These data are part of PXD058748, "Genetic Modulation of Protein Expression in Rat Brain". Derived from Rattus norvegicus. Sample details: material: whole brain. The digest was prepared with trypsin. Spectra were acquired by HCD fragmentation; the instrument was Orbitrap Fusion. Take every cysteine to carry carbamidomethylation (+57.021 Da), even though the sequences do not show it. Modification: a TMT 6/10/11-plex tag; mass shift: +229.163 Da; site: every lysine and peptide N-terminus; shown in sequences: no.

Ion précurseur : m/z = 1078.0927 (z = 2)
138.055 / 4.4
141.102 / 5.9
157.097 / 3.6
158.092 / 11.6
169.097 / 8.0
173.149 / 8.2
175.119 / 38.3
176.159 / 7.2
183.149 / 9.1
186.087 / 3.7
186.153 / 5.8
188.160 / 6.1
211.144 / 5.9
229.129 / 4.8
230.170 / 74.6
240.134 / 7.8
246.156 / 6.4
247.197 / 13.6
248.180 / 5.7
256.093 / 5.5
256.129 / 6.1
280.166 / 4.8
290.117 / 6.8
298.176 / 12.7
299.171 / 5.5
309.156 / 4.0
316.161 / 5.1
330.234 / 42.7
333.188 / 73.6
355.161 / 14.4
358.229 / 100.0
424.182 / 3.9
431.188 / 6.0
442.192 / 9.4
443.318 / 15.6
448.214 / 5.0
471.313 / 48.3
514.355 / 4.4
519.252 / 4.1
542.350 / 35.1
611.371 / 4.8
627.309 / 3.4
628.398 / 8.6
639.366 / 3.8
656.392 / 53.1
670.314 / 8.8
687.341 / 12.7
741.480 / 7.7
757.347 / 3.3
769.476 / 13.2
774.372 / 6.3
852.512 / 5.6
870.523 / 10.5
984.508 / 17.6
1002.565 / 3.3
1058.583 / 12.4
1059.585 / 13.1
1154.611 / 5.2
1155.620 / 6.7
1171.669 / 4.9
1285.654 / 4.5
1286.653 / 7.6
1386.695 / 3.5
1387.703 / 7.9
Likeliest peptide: QLANITMGLPLSPAADSAR (99%)
PTMs: only the fixed ones | Molecular formula: C90[13C]4H160N25[15N]O29S | Calculated monoisotopic mass: 2154.1670 Da | Matched intensity: 89% | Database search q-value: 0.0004 | Source protein: WD repeat-containing protein 7 (Wdr7, Q9ERH3) | Stretches of unproven order: P10-L11, P13-A14
Matched peaks: 141.10 -> int. PA-CO, 158.09 -> y1-NH3, 169.10 -> int. PA, 175.12 -> y1, 183.15 -> int. LP-CO, 186.09 -> int. AN, 211.14 -> int. LP, 229.13 -> y2-NH3, 230.17 -> tag ion, 240.13 -> int. PAA, 246.16 -> y2, 256.13 -> int. SPA, 280.17 -> int. PLS-H2O, 290.12 -> int. TMG, 298.18 -> int. PLS, 299.17 -> int. LAN, 316.16 -> y3-NH3, 330.23 -> a1, 333.19 -> y3, 355.16 -> int. PAAD, 358.23 -> b1, 431.19 -> y4-NH3, 442.19 -> int. PAADS, 443.32 -> a2, 448.21 -> y4, 471.31 -> b2, 514.36 -> a3, 519.25 -> y5, 542.35 -> b3, 628.40 -> a4, 639.37 -> b4-NH3, 656.39 -> b4, 670.31 -> y7-NH3, 687.34 -> y7, 741.48 -> a5, 757.35 -> y8-NH3, 769.48 -> b5, 774.37 -> y8, 852.51 -> b6-H2O, 870.52 -> b6, 984.51 -> y10, 1058.58 -> b8, 1059.59 -> b8 isotope, 1154.61 -> y12, 1155.62 -> y12 isotope, 1171.67 -> b9, 1285.65 -> y13, 1386.70 -> y14